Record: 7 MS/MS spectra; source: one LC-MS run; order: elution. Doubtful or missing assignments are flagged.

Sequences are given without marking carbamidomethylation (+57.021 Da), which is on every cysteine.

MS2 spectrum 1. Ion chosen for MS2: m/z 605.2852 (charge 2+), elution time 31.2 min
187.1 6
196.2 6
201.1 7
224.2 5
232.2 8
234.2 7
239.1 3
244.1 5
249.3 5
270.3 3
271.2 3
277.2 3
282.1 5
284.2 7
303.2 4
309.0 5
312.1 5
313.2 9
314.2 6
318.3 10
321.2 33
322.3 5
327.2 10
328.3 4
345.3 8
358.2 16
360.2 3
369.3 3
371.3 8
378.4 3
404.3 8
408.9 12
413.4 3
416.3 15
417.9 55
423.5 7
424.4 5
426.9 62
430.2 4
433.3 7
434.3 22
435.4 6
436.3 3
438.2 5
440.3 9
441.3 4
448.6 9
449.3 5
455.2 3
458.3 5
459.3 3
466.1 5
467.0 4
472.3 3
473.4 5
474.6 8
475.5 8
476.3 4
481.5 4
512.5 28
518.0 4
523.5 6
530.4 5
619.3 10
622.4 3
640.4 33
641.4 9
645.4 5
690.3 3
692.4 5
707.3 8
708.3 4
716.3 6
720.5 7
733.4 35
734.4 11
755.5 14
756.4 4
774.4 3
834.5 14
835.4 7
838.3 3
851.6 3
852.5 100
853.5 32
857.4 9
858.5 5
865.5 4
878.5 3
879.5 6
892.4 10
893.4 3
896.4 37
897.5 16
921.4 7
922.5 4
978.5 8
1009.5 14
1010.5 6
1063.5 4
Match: DAGNPN(deam)HSAIGR (high)
Species: Bdellovibrio bacteriovorus
Peak identities: y2 at 232.2 | y3 at 345.3 | y4 at 416.3 | y6 at 640.4 | y6^2 at 321.2 | y7 at 755.5 | y8 at 852.5 | y8^2 at 426.9 | y10^2 at 512.5 | b2 at 187.1 | b3 at 244.1 | b4 at 358.2 | b5 at 455.2 | b7 at 707.3 | b9 at 865.5 | b10 at 978.5 | y3-H2O at 327.2 | y6-H2O at 622.4 | y8-H2O at 834.5 | y8-H2O^2 at 417.9 | b5-NH3 at 438.2 | b7-NH3 at 690.3 | y6 isotope at 641.4 | b7 isotope at 708.3 | y7 isotope at 756.4 | y8 isotope at 853.5

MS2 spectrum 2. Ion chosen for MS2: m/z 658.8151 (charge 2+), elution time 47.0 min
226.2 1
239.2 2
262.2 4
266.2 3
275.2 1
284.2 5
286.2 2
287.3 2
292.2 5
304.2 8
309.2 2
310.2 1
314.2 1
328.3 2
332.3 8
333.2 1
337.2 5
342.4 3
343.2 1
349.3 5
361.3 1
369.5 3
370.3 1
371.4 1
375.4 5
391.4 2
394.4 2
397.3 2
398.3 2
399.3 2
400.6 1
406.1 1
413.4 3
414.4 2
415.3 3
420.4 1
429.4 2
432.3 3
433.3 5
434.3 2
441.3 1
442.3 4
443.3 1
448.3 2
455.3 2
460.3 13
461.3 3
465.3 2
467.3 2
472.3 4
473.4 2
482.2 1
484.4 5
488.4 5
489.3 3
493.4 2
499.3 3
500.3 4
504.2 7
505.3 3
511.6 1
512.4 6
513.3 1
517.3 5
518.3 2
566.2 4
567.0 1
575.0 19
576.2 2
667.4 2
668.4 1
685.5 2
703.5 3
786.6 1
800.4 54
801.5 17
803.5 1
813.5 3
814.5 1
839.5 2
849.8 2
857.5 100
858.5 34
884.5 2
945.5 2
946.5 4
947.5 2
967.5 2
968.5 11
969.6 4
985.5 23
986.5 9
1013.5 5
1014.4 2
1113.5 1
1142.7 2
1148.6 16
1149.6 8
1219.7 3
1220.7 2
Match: PAYQGPAGAAEER (high)
Peak identities: y3 at 433.3 | y4 at 504.2 | y7 at 703.5 | y8 at 800.4 | y9 at 857.5 | y9^2 at 429.4 | y10 at 985.5 | y11 at 1148.6 | y11^2 at 575.0 | y12 at 1219.7 | b3 at 332.3 | b4 at 460.3 | b5 at 517.3 | b9 at 813.5 | b11 at 1013.5 | y2-NH3 at 287.3 | y3-H2O at 415.3 | y10-NH3 at 968.5 | b4-H2O at 442.3 | b5-H2O at 499.3 | b5-NH3 at 500.3 | b7-H2O at 667.4 | a4 at 432.3 | y2 or a3 at 304.2 | y3 isotope at 434.3 | b4 isotope at 461.3 | y4 isotope at 505.3 | b5 isotope at 518.3 | y8 isotope at 801.5 | b9 isotope at 814.5 | y9 isotope at 858.5 | y10-NH3 isotope at 969.6 | y10 isotope at 986.5 | b11 isotope at 1014.4 | y11 isotope at 1149.6 | y12 isotope at 1220.7

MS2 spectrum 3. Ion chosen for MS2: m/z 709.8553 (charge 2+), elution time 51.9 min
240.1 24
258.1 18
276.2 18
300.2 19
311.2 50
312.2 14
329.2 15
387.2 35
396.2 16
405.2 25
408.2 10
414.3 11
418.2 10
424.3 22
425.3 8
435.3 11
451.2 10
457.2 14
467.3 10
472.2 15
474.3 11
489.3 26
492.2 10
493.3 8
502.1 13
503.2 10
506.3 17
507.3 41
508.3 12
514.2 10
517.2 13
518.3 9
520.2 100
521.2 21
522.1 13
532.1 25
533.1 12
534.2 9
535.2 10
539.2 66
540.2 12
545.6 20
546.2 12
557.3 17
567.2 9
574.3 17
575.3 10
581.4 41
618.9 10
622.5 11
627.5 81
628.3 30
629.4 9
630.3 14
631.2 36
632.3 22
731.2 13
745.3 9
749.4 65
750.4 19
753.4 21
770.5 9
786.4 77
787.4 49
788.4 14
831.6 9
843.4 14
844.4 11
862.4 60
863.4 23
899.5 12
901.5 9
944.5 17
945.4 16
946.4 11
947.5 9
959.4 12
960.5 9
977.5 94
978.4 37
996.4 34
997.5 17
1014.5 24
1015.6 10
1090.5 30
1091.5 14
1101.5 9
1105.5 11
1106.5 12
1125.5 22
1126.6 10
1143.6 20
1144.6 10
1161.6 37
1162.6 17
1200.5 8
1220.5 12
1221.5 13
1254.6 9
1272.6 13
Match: EQALDITKN(deam)EEK (low); EQALDLTKN(deam)EEK (low)
Peak identities for the first candidate: y2 at 276.2 | y3 at 405.2 | y4 at 520.2 | y6 at 749.4 | y7 at 862.4 | y8 at 977.5 | y8^2 at 489.3 | y9 at 1090.5 | y10 at 1161.6 | y10^2 at 581.4 | b3 at 329.2 | b5 at 557.3 | b8 at 899.5 | b9 at 1014.5 | b10 at 1143.6 | b11 at 1272.6 | y5-H2O at 630.3 | y5-NH3 at 631.2 | y8-H2O at 959.4 | b2-H2O at 240.1 | b3-H2O at 311.2 | b4-H2O at 424.3 | b5-H2O at 539.2 | b9-H2O at 996.4 | b10-H2O at 1125.5 | b11-H2O at 1254.6 | a4 at 414.3 | b2 or y2-H2O at 258.1 | y4 isotope at 521.2 | y6 isotope at 750.4 | y7 isotope at 863.4 | y8-H2O isotope at 960.5 | y8 isotope at 978.4 | b9 isotope at 1015.6 | y9 isotope at 1091.5 | b10-H2O isotope at 1126.6 | y10 isotope at 1162.6

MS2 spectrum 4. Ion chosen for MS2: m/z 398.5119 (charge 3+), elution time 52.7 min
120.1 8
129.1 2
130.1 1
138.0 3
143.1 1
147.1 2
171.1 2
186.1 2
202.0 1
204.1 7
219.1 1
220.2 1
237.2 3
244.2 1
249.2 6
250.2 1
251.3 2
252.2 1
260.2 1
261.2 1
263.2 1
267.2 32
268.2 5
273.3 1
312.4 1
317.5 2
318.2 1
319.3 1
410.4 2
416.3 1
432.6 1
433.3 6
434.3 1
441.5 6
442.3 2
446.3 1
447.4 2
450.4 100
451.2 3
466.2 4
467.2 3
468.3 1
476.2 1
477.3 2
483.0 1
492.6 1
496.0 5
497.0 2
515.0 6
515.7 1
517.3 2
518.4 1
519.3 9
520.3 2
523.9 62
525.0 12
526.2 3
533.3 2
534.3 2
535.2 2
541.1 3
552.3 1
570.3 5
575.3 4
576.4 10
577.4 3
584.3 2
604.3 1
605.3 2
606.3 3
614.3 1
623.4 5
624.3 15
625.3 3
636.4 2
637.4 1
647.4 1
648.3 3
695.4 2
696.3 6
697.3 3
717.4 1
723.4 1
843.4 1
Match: FFDDVHNN(deam)GK (medium); FFDDVHN(deam)NGK (very low)
Peak identities for the first candidate: y1 at 147.1 | y2 at 204.1 | y4 at 433.3 | y5 at 570.3 | y8^2 at 450.4 | y9^2 at 523.9 | b5 at 624.3 | a2 at 267.2 | y4 isotope at 434.3 | b5 isotope at 625.3

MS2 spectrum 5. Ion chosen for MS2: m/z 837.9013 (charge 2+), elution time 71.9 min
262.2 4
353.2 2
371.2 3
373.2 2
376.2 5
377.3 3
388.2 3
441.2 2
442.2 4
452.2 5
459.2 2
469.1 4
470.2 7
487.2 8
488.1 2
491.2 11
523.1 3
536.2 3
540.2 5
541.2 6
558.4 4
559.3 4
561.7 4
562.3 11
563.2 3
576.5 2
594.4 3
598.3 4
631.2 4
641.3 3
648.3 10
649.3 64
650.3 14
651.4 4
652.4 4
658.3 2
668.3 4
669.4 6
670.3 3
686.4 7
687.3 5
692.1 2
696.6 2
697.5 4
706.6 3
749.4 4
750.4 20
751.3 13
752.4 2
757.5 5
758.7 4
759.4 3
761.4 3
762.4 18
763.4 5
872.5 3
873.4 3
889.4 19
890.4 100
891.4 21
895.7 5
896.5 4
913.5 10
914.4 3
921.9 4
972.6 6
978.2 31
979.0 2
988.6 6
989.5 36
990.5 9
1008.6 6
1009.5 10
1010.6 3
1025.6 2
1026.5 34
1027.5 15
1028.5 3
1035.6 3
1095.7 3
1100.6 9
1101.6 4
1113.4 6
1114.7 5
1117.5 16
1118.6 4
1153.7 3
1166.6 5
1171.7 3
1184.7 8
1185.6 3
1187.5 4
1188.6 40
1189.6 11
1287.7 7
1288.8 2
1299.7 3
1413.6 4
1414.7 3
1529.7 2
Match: GSNEVAQVGAISAN(deam)NDK (fairly high); GSNEVAQVGAISANN(deam)DK (very low)
Species: Bdellovibrio bacteriovorus
Peak identities for the first candidate: y2 at 262.2 | y3 at 376.2 | y4 at 491.2 | y5 at 562.3 | y6 at 649.3 | y7 at 762.4 | y9 at 890.4 | y10 at 989.5 | y11 at 1117.5 | y11^2 at 559.3 | y12 at 1188.6 | y13 at 1287.7 | b4 at 388.2 | b5 at 487.2 | b6 at 558.4 | b7 at 686.4 | b10 at 913.5 | b11 at 1026.5 | b13 at 1184.7 | b14 at 1299.7 | b15 at 1413.6 | y6-H2O at 631.2 | y9-H2O at 872.5 | y11-NH3 at 1100.6 | y12-NH3 at 1171.7 | b4-NH3 at 371.2 | b5-H2O at 469.1 | b5-NH3 at 470.2 | b6-H2O at 540.2 | b6-NH3 at 541.2 | b7-H2O at 668.3 | b7-NH3 at 669.4 | b11-H2O at 1008.6 | b11-NH3 at 1009.5 | b13-H2O at 1166.6 | a5 at 459.2 | a7 at 658.3 | b5 isotope at 488.1 | y5 isotope at 563.2 | y6 isotope at 650.3 | b7-NH3 isotope at 670.3 | y7 isotope at 763.4 | y9 isotope at 891.4 | b10 isotope at 914.4 | y10 isotope at 990.5 | b11-NH3 isotope at 1010.6 | b11 isotope at 1027.5 | y11-NH3 isotope at 1101.6 | y11 isotope at 1118.6 | b13 isotope at 1185.6 | y12 isotope at 1189.6 | y13 isotope at 1288.8 | b15 isotope at 1414.7

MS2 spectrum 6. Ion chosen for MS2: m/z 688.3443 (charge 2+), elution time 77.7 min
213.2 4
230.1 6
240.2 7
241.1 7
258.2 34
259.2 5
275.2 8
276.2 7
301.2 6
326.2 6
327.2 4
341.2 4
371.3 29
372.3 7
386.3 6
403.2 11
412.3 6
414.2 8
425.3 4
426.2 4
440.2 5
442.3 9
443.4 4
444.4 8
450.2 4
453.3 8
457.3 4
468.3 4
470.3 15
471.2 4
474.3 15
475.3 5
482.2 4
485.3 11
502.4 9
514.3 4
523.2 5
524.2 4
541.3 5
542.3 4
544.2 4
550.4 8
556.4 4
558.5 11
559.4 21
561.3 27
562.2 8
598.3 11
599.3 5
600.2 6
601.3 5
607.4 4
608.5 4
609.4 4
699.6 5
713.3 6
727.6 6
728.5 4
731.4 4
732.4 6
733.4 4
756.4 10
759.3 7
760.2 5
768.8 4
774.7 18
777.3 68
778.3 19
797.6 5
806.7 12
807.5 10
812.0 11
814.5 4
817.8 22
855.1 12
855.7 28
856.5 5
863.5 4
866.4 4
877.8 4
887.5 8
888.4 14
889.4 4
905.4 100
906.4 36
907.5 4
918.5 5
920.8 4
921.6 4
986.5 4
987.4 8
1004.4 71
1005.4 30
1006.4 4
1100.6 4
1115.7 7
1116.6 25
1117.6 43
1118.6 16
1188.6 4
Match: WAIVQDTSANNR picked at isotope +1 (high)
Species: Bdellovibrio bacteriovorus
Peak identities: y3 at 403.2 | y4 at 474.3 | y5 at 561.3 | y7 at 777.3 | y8 at 905.4 | y9 at 1004.4 | y10 at 1117.6 | y10^2 at 559.4 | y11 at 1188.6 | b2 at 258.2 | b3 at 371.3 | b4 at 470.3 | b5 at 598.3 | b6 at 713.3 | b7 at 814.5 | y3-NH3 at 386.3 | y4-NH3 at 457.3 | y7-H2O at 759.3 | y8-H2O at 887.5 | y8-NH3 at 888.4 | y8-H2O^2 at 444.4 | y9-H2O at 986.5 | y9-NH3 at 987.4 | y10-NH3 at 1100.6 | b2-H2O at 240.2 | a2 at 230.1 | a4 at 442.3 | y8^2 or b4-NH3 at 453.3 | b3 isotope at 372.3 | b4 isotope at 471.2 | y4 isotope at 475.3 | y5 isotope at 562.2 | b5 isotope at 599.3 | y7 isotope at 778.3 | y8-NH3 isotope at 889.4 | y8 isotope at 906.4 | y9 isotope at 1005.4 | y10 isotope at 1118.6

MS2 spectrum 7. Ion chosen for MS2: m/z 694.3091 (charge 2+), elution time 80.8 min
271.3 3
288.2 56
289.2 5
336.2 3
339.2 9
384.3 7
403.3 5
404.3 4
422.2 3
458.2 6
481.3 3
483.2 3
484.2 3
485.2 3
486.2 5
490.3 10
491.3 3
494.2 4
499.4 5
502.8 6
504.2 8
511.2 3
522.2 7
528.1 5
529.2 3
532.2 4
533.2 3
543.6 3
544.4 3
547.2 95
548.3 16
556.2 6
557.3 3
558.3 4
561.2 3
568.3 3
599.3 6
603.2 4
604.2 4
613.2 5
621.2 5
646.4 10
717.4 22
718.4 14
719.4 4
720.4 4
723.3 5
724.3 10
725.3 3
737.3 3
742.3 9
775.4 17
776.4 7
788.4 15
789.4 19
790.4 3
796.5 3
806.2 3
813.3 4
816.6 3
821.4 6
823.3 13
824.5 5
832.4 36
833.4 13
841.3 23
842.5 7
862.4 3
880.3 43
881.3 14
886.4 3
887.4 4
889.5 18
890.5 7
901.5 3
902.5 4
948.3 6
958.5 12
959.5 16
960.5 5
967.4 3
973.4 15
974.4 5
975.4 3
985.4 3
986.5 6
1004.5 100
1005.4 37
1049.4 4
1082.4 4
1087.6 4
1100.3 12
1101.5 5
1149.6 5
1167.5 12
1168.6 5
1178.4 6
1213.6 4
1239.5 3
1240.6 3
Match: GYYN(deam)GGEVGSDIR (high)
Species: Bdellovibrio bacteriovorus
Peak identities: y2 at 288.2 | y3 at 403.3 | y4 at 490.3 | y5 at 547.2 | y6 at 646.4 | y7 at 775.4 | y8 at 832.4 | y9 at 889.5 | y10 at 1004.5 | y11 at 1167.5 | b3 at 384.3 | b5 at 556.2 | b6 at 613.2 | b7 at 742.3 | b8 at 841.3 | b10 at 985.4 | b11 at 1100.3 | b12 at 1213.6 | y10-H2O at 986.5 | y11-H2O at 1149.6 | b4-H2O at 481.3 | b7-H2O at 724.3 | b8-H2O at 823.3 | b9-H2O at 880.3 | b10-H2O at 967.4 | b11-H2O at 1082.4 | y4 isotope at 491.3 | y5 isotope at 548.3 | b5 isotope at 557.3 | y7 isotope at 776.4 | b8-H2O isotope at 824.5 | y8 isotope at 833.4 | b8 isotope at 842.5 | y9 isotope at 890.5 | y10 isotope at 1005.4 | b11 isotope at 1101.5 | y11 isotope at 1168.6

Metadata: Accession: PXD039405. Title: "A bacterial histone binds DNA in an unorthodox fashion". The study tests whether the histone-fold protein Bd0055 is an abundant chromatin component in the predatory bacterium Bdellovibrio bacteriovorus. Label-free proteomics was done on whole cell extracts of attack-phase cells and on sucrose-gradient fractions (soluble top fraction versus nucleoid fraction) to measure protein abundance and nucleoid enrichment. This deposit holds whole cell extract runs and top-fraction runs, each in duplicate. Proteins were subjected to digestion with trypsin. Frag. method: CID. Fragment masses are of low resolution, good to about 0.5 m/z.